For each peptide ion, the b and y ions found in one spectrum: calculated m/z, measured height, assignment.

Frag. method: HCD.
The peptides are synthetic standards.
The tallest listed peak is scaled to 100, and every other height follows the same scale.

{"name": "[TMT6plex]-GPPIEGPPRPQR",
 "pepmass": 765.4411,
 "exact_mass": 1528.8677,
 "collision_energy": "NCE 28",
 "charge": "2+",
 "masses": [175.119, 287.192, 384.244, 400.230, 404.233, 565.830, 573.823, 594.381, 622.349, 678.385, 723.424, 750.437, 780.445, 807.458, 877.498, 936.501, 1146.638, 1243.691],
 "heights": [52, 91, 32, 52, 11, 22, 11, 34, 54, 21, 100, 15, 54, 72, 7, 7, 12, 17],
 "assignment": ["y1", "b1", "b2", "y3", "y7^2", "b9^2", "y10^2", "b4", "y11^2", "b11^2", "b5", "y6", "b6", "y7", "b7", "y8", "y10", "y11"]}

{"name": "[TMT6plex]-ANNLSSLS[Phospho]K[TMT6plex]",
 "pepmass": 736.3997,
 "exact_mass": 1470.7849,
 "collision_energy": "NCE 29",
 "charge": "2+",
 "masses": [301.207, 376.276, 415.250, 529.293, 543.274, 642.377, 729.409, 743.390, 816.441, 830.422, 929.525, 943.506],
 "heights": [48, 100, 24, 41, 8, 56, 35, 4, 20, 7, 14, 3],
 "assignment": ["b1", "y1", "b2", "b3", "y2", "b4", "b5", "y4", "b6", "y5", "b7", "y6"]}

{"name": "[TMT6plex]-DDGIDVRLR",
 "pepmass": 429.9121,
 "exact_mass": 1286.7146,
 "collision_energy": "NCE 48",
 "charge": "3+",
 "masses": [175.119, 222.656, 272.190, 288.203, 329.703, 345.197, 414.756, 444.304, 460.224, 517.246, 543.373, 630.330, 658.399, 745.357],
 "heights": [66, 9, 100, 45, 1, 28, 6, 2, 74, 49, 2, 4, 1, 7],
 "assignment": ["y1", "y3^2", "y4^2", "y2", "y5^2", "b1", "y7^2", "y3", "b2", "b3", "y4", "b4", "y5", "b5"]}

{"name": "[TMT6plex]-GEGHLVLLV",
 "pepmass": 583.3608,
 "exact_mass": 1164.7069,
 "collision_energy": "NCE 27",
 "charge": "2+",
 "masses": [231.170, 305.661, 344.254, 362.203, 411.737, 468.279, 524.821, 610.315, 723.399, 822.467, 935.551],
 "heights": [3, 7, 2, 30, 69, 100, 24, 3, 3, 4, 1],
 "assignment": ["y2", "b4^2", "y3", "b5^2", "b6^2", "b7^2", "b8^2", "b4", "b5", "b6", "b7"]}

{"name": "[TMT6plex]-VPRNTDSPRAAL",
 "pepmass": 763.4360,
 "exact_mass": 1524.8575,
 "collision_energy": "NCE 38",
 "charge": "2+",
 "masses": [132.102, 203.139, 329.239, 430.277, 456.759, 500.275, 527.330, 548.801, 582.393, 599.320, 614.362, 626.852, 662.370, 696.435, 697.889, 729.389, 797.483, 830.437, 912.510, 944.480, 999.542, 1096.595, 1197.633],
 "heights": [2, 2, 37, 1, 15, 3, 10, 2, 3, 21, 100, 18, 4, 2, 10, 2, 2, 2, 72, 4, 3, 1, 5],
 "assignment": ["y1", "y2", "b1", "y4", "b6^2", "b7^2", "y5", "b8^2", "b3", "y11^2", "y6", "b9^2", "b10^2", "b4", "b11^2", "y7", "b5", "y8", "b6", "y9", "b7", "b8", "y11"]}

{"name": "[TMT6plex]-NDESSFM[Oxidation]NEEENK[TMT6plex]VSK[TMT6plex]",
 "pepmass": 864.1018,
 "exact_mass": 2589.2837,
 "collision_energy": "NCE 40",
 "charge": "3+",
 "masses": [344.213, 376.276, 459.240, 460.321, 463.308, 517.342, 562.376, 581.863, 588.283, 646.385, 675.315, 710.906, 762.347, 767.927, 909.415, 919.634, 1033.677, 1108.015, 1162.720, 1291.762, 1534.848],
 "heights": [31, 39, 100, 12, 76, 27, 43, 21, 49, 19, 36, 7, 49, 11, 34, 10, 11, 4, 10, 10, 3],
 "assignment": ["b1", "y1", "b2", "y4^2", "y2", "y5^2", "y3", "y6^2", "b3", "y7^2", "b4", "y8^2", "b5", "y9^2", "b6", "y4", "y5", "b15^2", "y6", "y7", "y9"]}

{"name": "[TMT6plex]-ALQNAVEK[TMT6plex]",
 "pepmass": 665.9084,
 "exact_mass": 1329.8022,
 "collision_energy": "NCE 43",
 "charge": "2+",
 "masses": [301.207, 376.276, 414.291, 505.318, 542.350, 604.387, 656.393, 675.424, 727.430, 789.467, 826.498, 917.525, 955.541, 1030.609],
 "heights": [100, 56, 56, 35, 42, 23, 51, 15, 39, 20, 22, 14, 10, 11],
 "assignment": ["b1", "y1", "b2", "y2", "b3", "y3", "b4", "y4", "b5", "y5", "b6", "y6", "b7", "y7"]}

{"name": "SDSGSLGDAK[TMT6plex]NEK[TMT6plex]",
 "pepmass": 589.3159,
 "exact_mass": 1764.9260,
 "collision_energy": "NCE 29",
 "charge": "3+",
 "masses": [203.066, 290.098, 347.120, 376.276, 434.152, 488.813, 505.318, 524.332, 574.293, 581.845, 610.356, 619.361, 666.898, 710.414, 738.925, 782.441],
 "heights": [7, 3, 2, 10, 3, 7, 3, 18, 5, 19, 100, 9, 31, 16, 13, 14],
 "assignment": ["b2", "b3", "b4", "y1", "b5", "y4^2", "y2", "y5^2", "b10^2", "y6^2", "y7^2", "y3", "y8^2", "y9^2", "y10^2", "y11^2"]}

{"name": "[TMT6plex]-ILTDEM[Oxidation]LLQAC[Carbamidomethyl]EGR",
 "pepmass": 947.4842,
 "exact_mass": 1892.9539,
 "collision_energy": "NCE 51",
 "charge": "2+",
 "masses": [175.119, 232.140, 343.254, 361.183, 456.338, 521.214, 557.386, 592.251, 672.413, 720.309, 801.456, 833.393, 946.477, 948.491],
 "heights": [40, 54, 100, 11, 40, 7, 14, 8, 73, 3, 40, 4, 3, 2],
 "assignment": ["y1", "y2", "b1", "y3", "b2", "y4", "b3", "y5", "b4", "y6", "b5", "y7", "y8", "b6"]}

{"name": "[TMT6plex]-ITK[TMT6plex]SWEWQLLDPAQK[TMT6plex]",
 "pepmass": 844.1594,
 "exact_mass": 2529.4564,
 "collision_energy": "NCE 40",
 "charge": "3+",
 "masses": [336.716, 343.254, 376.276, 401.284, 444.302, 444.800, 504.334, 537.839, 575.371, 602.361, 672.424, 695.400, 759.429, 787.451, 815.971, 872.514, 888.592, 900.535, 930.027, 1013.619, 1074.671, 1141.678, 1203.714, 1389.793, 1517.852],
 "heights": [3, 31, 34, 4, 5, 6, 21, 10, 13, 50, 100, 21, 39, 15, 9, 2, 4, 8, 6, 5, 4, 3, 12, 4, 3],
 "assignment": ["y4^2", "b1", "y1", "b3^2", "b2", "b4^2", "y2", "b5^2", "y3", "b6^2", "y4", "b7^2", "b8^2", "y5", "b9^2", "b10^2", "b4", "y6", "b11^2", "y7", "b5", "y8", "b6", "b7", "b8"]}

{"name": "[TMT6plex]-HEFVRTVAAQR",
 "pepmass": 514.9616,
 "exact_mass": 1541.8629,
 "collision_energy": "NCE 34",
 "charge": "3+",
 "masses": [175.119, 445.252, 449.758, 496.272, 500.282, 524.307, 585.335, 620.854, 645.368, 684.883],
 "heights": [67, 33, 33, 67, 100, 100, 67, 100, 67, 100],
 "assignment": ["y1", "y4", "b5^2", "b2", "b6^2", "y9^2", "b8^2", "b9^2", "y6", "b10^2"]}